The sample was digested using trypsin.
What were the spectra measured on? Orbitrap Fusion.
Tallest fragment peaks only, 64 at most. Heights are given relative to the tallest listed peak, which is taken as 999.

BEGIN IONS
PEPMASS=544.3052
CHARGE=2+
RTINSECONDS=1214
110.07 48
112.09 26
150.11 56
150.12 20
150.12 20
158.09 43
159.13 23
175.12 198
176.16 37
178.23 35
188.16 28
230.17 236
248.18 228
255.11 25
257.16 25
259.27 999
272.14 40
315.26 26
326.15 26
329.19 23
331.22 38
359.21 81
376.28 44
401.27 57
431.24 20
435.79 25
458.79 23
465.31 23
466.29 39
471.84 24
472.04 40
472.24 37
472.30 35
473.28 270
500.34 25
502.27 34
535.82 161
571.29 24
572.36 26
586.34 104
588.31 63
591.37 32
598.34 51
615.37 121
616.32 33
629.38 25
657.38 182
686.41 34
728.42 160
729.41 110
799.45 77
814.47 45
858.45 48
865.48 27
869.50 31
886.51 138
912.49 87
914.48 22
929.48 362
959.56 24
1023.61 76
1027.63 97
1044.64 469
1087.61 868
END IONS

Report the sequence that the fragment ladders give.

The neutral mass calculated from the precursor m/z 544.3052 and charge 2+ is 1086.596 Da.

Take water plus a proton (19.018) as the start and read the y series from the C-terminus:
y1 175.12: +156.10 = R
y(n) 431.24: +256.12 = perhaps Q + Q
y(n) 502.27: +71.03 = A
y(n) 616.32: +114.05 = N
y(n) 729.41: +113.09 = L/I
MH+ exceeds the last y ion by 358.19, corresponding to E with the terminal +229.16

b series (read from the N-terminus; start 1.007, a proton):
b1 359.21: +358.20 = E with the terminal +229.16
b2 472.30: +113.09 = L/I
b3 586.34: +114.04 = N
b4 657.38: +71.04 = A
b5 728.42: +71.04 = A
b6 799.45: +71.03 = A
Interval from the last b ion to the full peptide (MH+ less H2O): 270.14 = perhaps N + R (order unknown)

b 799.45 plus y 175.12 differs from the neutral mass plus two protons by 114.04 = N

Matched peptide: [TMT6plex]-ELNAAANR. Calculated mass: 1086.598 Da. Note that the steps do not separate L from I.

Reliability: secure
Fragment matches: 112.09 -> immonium R-NH3, 158.09 -> y1-NH3, 175.12 -> y1, 230.17 -> tag ion, 272.14 -> y2-NH3, 331.22 -> a1, 359.21 -> b1, 431.24 -> y4, 472.30 -> b2, 502.27 -> y5, 586.34 -> b3, 616.32 -> y6, 629.38 -> a4, 657.38 -> b4, 728.42 -> b5, 729.41 -> y7, 799.45 -> b6, 1087.61 -> p